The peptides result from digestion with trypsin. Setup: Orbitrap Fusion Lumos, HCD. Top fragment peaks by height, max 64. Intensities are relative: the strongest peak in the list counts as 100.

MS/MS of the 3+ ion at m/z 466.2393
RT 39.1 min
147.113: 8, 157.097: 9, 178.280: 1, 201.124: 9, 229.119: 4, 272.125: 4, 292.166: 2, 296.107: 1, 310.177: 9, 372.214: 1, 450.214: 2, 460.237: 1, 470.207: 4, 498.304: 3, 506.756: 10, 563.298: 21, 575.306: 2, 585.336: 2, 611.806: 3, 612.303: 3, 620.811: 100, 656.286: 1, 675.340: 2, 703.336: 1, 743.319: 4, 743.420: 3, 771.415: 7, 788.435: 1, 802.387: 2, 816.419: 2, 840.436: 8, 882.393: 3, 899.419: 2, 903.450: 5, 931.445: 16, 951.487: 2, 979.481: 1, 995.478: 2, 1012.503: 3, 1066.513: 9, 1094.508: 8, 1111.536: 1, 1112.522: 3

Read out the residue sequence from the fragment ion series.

The precursor at m/z 466.2393, charge 3+, has a neutral mass of 1395.696 Da.

With water plus a proton (19.018) as the starting point, the y ladder from the C-terminus reads:
y1 147.113: +128.095 = K
y2 310.177: +163.064 = Y
y3 470.207: +160.030 = C(+57.02)
y4 656.286: +186.079 = W
y5 743.319: +87.033 = S
y6 899.419: +156.100 = R
y7 1012.503: +113.084 = L/I
MH+ exceeds the last y ion by 384.20, corresponding to unidentified residues

b ladder, starting at 1.007 for a proton, read from the N-terminus:
b(n) 157.097: +156.090 = a gap (could be R, or G + V, in either order)
b(n) 272.125: +115.028 = D

Given the precursor mass, the b ion at 272.125 and the y ion at 1012.503 break bonds that are 113.08 apart: L/I

Result: [gap 156.090]DLLRSWC[Carbamidomethyl]YK, incomplete where a mass is shown. L is written for L/I.

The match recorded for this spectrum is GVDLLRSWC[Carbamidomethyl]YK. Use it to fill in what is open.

156.090: GV, 156.090 by calculation
The whole peptide comes to 1395.697 Da, against 1395.696 measured.

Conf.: very strong, 99%
What each peak is:
* 147.11 = y1
* 310.18 = y2
* 470.21 = y3
* 656.29 = y4
* 743.32 = y5
* 899.42 = y6
* 450.21 = y6++
* 1012.50 = y7
* 506.76 = y7++
* 563.30 = y8++
* 620.81 = y9++
* 157.10 = b2
* 272.13 = b3
* 292.17 = y2-H2O
* 882.39 = y6-NH3
* 995.48 = y7-NH3
* 611.81 = y9-H2O++
* 612.30 = y9-NH3++
* 460.24 = parent-H2O+++
* 201.12 = internal-DL-CO
* 229.12 = internal-DL
* 498.30 = internal-DLLR